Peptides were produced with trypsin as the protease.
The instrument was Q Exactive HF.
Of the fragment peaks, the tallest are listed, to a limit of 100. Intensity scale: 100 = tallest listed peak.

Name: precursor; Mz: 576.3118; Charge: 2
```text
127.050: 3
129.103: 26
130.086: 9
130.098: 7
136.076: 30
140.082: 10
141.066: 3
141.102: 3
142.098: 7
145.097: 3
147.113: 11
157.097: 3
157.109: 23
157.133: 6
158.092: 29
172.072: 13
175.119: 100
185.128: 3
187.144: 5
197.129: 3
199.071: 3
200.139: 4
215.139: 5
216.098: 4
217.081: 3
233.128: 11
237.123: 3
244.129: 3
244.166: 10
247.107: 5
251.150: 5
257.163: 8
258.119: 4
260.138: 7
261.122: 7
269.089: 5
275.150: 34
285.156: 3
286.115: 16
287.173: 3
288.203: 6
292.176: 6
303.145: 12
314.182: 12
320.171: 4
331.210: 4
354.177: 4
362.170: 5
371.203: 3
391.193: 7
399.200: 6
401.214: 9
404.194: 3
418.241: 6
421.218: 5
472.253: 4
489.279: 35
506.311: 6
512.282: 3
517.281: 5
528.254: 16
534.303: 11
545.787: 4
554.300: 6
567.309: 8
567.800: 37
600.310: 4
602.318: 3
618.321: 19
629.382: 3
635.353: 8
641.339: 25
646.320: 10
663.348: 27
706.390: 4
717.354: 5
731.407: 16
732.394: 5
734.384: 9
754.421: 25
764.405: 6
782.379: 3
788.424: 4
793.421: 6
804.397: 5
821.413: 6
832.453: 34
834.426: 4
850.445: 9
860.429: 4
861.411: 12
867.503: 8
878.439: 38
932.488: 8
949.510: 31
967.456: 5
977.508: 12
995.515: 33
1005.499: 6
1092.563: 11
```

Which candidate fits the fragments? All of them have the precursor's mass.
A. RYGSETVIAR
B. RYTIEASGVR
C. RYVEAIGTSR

Candidate B: RYTIEASGVR.

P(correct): 99%
Annotation:
* 129.103 = int GV-CO
* 136.076 = Y immonium
* 157.097 = int GV
* 157.109 = y1-H2O
* 158.092 = y1-NH3
* 175.119 = y1
* 187.144 = int TI-CO
* 197.129 = int TI-H2O
* 215.139 = int TI
* 216.098 = int ASG
* 244.129 = int SGV
* 257.163 = y2-NH3
* 292.176 = a2
* 303.145 = b2-NH3
* 314.182 = y3-NH3
* 320.171 = b2
* 331.210 = y3
* 401.214 = y4-NH3
* 404.194 = b3-NH3
* 418.241 = y4
* 421.218 = b3
* 472.253 = y5-NH3
* 489.279 = y5
* 506.311 = a4
* 517.281 = b4-NH3
* 534.303 = b4
* 567.309 = precursor-H2O 2+
* 567.800 = precursor-NH3 2+
* 600.310 = y6-H2O
* 618.321 = y6
* 635.353 = a5
* 646.320 = b5-NH3
* 663.348 = b5
* 706.390 = a6
* 717.354 = b6-NH3
* 731.407 = y7
* 734.384 = b6
* 793.421 = a7
* 804.397 = b7-NH3
* 821.413 = b7
* 832.453 = y8
* 850.445 = a8
* 860.429 = b8-H2O
* 861.411 = b8-NH3
* 878.439 = b8
* 949.510 = a9
* 977.508 = b9
* 995.515 = y9